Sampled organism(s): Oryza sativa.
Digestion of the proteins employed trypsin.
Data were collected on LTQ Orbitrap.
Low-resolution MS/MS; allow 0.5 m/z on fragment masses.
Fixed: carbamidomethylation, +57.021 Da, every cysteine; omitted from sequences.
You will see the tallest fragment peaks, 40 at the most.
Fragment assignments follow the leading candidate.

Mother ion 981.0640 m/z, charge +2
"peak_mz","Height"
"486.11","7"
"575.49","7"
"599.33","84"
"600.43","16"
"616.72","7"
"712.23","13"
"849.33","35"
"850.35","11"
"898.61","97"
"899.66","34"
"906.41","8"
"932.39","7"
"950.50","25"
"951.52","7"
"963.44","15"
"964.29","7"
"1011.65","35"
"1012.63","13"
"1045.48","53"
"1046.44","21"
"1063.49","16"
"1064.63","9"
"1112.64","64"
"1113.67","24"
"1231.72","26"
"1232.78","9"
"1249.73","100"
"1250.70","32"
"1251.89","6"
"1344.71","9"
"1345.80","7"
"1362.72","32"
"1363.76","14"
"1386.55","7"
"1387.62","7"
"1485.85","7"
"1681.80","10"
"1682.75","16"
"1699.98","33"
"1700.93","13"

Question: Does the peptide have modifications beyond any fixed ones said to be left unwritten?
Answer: Yes. To be listed: cyclisation to pyroglutamate on the N-terminus.

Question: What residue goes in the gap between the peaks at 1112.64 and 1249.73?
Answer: Between the peaks lies a gap of 137.09, matching histidine (H), for which the residue mass is 137.06.

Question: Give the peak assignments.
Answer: {"y_5+": 575.49, "y_8+ +PLI": 898.61, "y_9+ +I": 1011.65, "y_10+ +T": 1112.64, "y_11+ +H": 1249.73, "y_12+ +L": 1362.72, "b_4+": 486.11, "b_5+ +I": 599.33, "b_6+ +L": 712.23, "b_7+ +H": 849.33, "b_8+ +T": 950.50, "b_9+ +I": 1063.49, "b_13+": 1485.85, "b_15+ +VD": 1699.98, "y_11-H2O+": 1231.72, "y_12-H2O+": 1344.71, "b_8-H2O+": 932.39, "b_9-H2O+": 1045.48, "b_5+ 13C": 600.43, "b_7+ 13C": 850.35, "y_8+ 13C": 899.66, "b_8+ 13C": 951.52, "y_9+ 13C": 1012.63, "b_9-H2O+ 13C": 1046.44, "b_9+ 13C": 1064.63, "y_10+ 13C": 1113.67, "y_11-H2O+ 13C": 1232.78, "y_11+ 13C": 1250.70, "y_12+ 13C": 1363.76, "b_15+ 13C": 1700.93}

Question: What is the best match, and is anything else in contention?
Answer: [Gln->pyro-Glu]-QFLNILHTIPLIVVDSR 0.99

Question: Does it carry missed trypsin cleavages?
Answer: None were missed.